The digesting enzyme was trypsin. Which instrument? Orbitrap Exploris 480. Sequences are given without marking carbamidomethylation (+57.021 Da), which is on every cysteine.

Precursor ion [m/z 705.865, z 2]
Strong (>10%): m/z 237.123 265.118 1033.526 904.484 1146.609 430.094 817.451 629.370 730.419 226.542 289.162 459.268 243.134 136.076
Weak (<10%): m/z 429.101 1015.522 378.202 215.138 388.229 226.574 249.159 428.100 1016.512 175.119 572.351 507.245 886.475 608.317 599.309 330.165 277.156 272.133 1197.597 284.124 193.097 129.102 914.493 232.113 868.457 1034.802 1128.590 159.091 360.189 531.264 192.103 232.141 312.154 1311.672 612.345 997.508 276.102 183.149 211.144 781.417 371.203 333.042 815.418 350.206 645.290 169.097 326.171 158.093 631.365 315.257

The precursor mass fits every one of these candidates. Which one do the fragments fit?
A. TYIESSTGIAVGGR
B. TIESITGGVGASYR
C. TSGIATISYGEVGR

A, i.e. TYIESSTGIAVGGR. Series b and y, matched ions: 15 for A, 2 for B and 2 for C.

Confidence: near certain, 99%
Labelled peaks:
136.076  imm. Y
158.093  y1-NH3+
175.119  y1+
215.138  int IE-CO
232.141  y2+
237.123  a2+
243.134  int IE
249.159  int YI-CO
265.118  b2+
272.133  y3-NH3+
277.156  int YI
289.162  y3+
312.154  int IES-H2O
330.165  int IES
350.206  a3+
360.189  b3-H2O+
371.203  y4-NH3+
378.202  b3+
388.229  y4+
459.268  y5+
507.245  b4+
572.351  y6+
612.345  y7-NH3+
629.370  y7+
730.419  y8+
817.451  y9+
886.475  y10-H2O+
904.484  y10+
1015.522  y11-H2O+
1033.526  y11+
1128.590  y12-H2O+
1146.609  y12+